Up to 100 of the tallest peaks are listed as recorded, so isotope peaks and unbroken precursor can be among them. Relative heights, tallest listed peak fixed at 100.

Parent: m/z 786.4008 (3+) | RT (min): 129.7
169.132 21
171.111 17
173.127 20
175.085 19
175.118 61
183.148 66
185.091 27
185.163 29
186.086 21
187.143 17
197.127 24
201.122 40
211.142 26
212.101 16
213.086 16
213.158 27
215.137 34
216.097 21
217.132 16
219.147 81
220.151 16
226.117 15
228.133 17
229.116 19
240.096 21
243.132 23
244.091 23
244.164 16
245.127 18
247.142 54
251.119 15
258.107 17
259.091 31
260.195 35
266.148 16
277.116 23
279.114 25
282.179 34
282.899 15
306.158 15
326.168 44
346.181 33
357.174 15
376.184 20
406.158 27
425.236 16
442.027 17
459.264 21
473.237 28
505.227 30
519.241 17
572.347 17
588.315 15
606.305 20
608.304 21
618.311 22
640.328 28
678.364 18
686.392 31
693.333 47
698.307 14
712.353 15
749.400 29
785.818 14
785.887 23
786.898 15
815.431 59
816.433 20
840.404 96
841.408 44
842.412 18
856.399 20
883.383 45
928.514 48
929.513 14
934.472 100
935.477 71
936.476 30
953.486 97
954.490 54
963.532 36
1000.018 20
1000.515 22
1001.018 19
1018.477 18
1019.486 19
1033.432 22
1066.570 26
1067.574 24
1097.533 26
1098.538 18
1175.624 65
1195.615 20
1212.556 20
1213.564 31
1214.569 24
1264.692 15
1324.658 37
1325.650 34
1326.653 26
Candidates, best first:
1) GKDEPIPSFNESQIENLIGNR [highly likely]
Modified residues: none
Theoretical neutral mass: 2356.1659 Da
Precursor error: +6.2 ppm
Bonds covered: 8 of 20
From protein: Cell division cycle and apoptosis regulator protein 1 (CCAR1, A0A671YMD9)
Location: 979-999
Organism: Sparus aurata
Precursor neutral mass: 2356.181 Da
Fragment annotation: 175.118 y1, 346.181 y3, 459.264 y4, 572.347 y5, 640.328 b6, 686.392 y6, 815.431 y7, 816.433 y7 13C, 928.514 y8, 929.513 y8 13C

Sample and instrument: The sample was taken from Sparus aurata. Recorded for this sample: material: skin mucus; treatment: hypoxia. Proteins were cut into peptides with trypsin. Mass spectrometer: Q Exactive.